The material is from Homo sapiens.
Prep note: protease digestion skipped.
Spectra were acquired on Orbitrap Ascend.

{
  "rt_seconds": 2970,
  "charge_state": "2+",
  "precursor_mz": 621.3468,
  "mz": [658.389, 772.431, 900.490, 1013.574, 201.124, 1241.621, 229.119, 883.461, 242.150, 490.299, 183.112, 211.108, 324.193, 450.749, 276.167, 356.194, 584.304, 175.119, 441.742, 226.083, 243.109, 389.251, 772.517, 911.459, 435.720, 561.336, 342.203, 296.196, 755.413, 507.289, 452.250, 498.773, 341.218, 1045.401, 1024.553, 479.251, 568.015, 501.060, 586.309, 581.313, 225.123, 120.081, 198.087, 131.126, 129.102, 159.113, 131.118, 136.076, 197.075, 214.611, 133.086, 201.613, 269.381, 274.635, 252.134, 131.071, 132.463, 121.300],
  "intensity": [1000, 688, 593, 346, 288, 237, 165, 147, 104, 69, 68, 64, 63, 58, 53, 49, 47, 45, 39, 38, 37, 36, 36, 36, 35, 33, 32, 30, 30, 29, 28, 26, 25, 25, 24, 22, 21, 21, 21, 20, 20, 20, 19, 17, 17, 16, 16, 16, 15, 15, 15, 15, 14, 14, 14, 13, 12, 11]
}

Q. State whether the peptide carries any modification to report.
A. No, none to report.

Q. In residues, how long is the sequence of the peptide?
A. 11 residues long.

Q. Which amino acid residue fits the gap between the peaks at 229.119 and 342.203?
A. The gap amounts to 113.084; the matching residue is leucine or isoleucine (L/I) at residue mass 113.084.

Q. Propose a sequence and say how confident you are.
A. EVIQNPATITR
Posterior probability: 99%
Other possibilities: none

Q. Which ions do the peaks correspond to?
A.
y6: 658.39
y7: 772.43
y8: 900.49
y9: 1013.57
a2: 201.12
b2: 229.12
y8-17: 883.46
int. IQ: 242.15
y4: 490.30
b2-18: 211.11
b3-18: 324.19
y8^2: 450.75
y2: 276.17
int. IQN: 356.19
b5: 584.30
y1: 175.12
y8-18^2: 441.74
int. QN: 243.11
y3: 389.25
y5: 561.34
b3: 342.20
y9^2: 507.29
b4-18: 452.25
y9-17^2: 498.77
int. VIQ: 341.22

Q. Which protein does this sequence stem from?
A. E3 ubiquitin-protein ligase ARIH1 (ARIH1, Q9Y4X5), residues 122 to 132.

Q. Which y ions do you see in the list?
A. y1, y2, y3, y4, y5, y6, y7, y8 and y9.

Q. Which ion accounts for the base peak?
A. What appears at m/z 658.389 is y6, namely the last 6 residues (PATITR), charge 1+.